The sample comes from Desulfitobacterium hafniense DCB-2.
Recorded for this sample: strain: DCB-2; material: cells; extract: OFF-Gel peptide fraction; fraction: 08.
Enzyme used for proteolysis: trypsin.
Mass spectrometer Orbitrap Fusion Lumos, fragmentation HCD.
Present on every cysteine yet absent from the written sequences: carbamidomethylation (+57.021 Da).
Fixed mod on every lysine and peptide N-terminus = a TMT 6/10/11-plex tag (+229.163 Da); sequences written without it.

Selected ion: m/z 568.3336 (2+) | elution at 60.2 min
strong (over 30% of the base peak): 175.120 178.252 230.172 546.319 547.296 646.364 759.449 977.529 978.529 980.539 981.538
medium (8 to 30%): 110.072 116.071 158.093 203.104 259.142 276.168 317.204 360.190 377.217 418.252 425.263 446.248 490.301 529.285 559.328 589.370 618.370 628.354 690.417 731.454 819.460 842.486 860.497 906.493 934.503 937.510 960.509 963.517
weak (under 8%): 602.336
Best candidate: SETVLTTR
Confidence: 0.99
Mods: only the fixed ones
Molecular formula: C45[13C]4H87N12[15N]O17
Mass error: +7.0 ppm
Cleavages seen: 7 of 7
Organism: Desulfitobacterium hafniense
Measured neutral mass: 1134.653 Da
Peak identities: y1 175.120, y2 276.168, y3 377.217, y4 490.301, y5 589.370, y6 690.417, y7 819.460, b1 317.204, b2 446.248, b3 547.296, b4 646.364, b5 759.449, b6 860.497, y1-NH3 158.093, y2-NH3 259.142, y3-NH3 360.190, b3-H2O 529.285, b4-H2O 628.354, b6-H2O 842.486, a2 418.252, a4 618.370, a5 731.454, p-H2O²⁺ 559.328, TT internal 203.104, whole tag 230.172